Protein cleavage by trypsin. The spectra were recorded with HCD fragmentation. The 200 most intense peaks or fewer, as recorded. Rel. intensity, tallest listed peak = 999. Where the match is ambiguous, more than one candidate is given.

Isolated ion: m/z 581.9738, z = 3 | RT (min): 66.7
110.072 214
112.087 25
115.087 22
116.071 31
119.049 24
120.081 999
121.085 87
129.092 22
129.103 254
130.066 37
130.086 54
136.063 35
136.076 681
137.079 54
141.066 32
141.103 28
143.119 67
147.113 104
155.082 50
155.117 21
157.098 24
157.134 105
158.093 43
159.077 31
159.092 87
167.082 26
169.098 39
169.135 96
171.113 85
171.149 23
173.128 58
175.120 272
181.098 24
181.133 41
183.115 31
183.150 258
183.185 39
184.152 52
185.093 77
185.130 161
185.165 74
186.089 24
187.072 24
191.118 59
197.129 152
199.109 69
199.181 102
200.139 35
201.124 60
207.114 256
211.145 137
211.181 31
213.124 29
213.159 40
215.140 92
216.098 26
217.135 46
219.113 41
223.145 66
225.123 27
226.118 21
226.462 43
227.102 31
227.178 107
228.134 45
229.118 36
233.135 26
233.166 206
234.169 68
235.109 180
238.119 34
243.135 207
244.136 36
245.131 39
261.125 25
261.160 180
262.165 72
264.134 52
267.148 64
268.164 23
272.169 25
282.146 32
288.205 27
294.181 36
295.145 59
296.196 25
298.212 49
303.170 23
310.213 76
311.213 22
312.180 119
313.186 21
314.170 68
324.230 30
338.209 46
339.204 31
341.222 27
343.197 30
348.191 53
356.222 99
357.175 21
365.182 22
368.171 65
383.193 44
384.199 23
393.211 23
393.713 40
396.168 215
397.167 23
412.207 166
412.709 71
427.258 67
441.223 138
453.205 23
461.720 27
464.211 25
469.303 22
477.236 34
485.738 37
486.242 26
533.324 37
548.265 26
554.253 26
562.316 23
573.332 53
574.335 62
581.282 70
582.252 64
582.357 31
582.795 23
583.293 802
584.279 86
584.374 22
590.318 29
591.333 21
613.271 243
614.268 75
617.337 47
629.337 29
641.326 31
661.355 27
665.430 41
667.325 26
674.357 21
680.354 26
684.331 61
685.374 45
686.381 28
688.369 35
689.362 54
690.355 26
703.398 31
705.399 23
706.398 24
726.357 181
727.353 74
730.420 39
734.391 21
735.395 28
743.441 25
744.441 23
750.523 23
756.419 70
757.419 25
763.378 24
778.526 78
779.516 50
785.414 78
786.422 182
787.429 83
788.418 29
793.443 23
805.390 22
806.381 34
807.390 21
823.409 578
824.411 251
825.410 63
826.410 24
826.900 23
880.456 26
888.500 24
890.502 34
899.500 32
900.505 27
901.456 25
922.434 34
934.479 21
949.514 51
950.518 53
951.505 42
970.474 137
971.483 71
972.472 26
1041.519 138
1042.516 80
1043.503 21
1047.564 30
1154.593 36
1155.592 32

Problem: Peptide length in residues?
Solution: Peptide length = 15 residues.

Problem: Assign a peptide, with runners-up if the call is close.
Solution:
  YALELLAFPLGDEHR (0.99)

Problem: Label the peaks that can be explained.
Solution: 110.07 Imm-H, 112.09 Imm-R-NH3, 120.08 Imm-F, 121.09 Imm-F isotope, 136.08 Imm-Y, 137.08 Imm-Y isotope, 143.12 int. LG-CO, 157.13 int. AL-CO, 158.09 y1-NH3, 171.11 int. LG, 175.12 y1, 183.15 int. PL-CO, 184.15 int. PL-CO isotope, 185.13 int. AL, 191.12 int. AF-CO, 199.18 int. LL-CO, 207.11 a2, 211.15 int. PL, 215.14 int. LE-CO, 217.14 int. FP-CO, 219.11 int. AF, 225.12 int. LE-H2O, 227.18 int. LL, 235.11 b2, 243.14 int. LE, 244.14 int. LE isotope, 245.13 int. FP, 268.16 int. PLG, 298.21 int. LLA, 312.18 y2, 313.19 y2 isotope, 314.17 int. ALE, 338.21 int. LEL-H2O, 348.19 b3, 356.22 int. LEL, 383.19 int. PLGD, 384.20 int. PLGD isotope, 412.21 y7²⁺, 412.71 y7²⁺ isotope, 427.26 int. ALEL, 441.22 y3, 469.30 int. LELL, 477.24 b4, 485.74 y8²⁺, 486.24 y8²⁺ isotope, 590.32 b5, 613.27 y5, 614.27 y5 isotope, 690.36 y12-NH3²⁺, 703.40 b6, 726.36 y6, 756.42 b7-H2O, 757.42 b7-H2O isotope, 785.41 b14²⁺, 805.39 y7-H2O, 806.38 y7-NH3, 807.39 y7-NH3 isotope, 823.41 y7, 824.41 y7 isotope, 825.41 y7 2nd isotope, 826.41 y7 3rd isotope, 970.47 y8, 971.48 y8 isotope, 1041.52 y9, 1042.52 y9 isotope, 1154.59 y10, 1155.59 y10 isotope

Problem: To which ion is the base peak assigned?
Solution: The m/z 120.081 peak is Imm-F, meaning the immonium ion of phenylalanine.

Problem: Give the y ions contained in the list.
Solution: y1, y2, y3, y5, y6, y7, y8, y9 and y10.

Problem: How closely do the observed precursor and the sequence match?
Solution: Referenced to the computed m/z of 581.9737, the error is +0.2 ppm.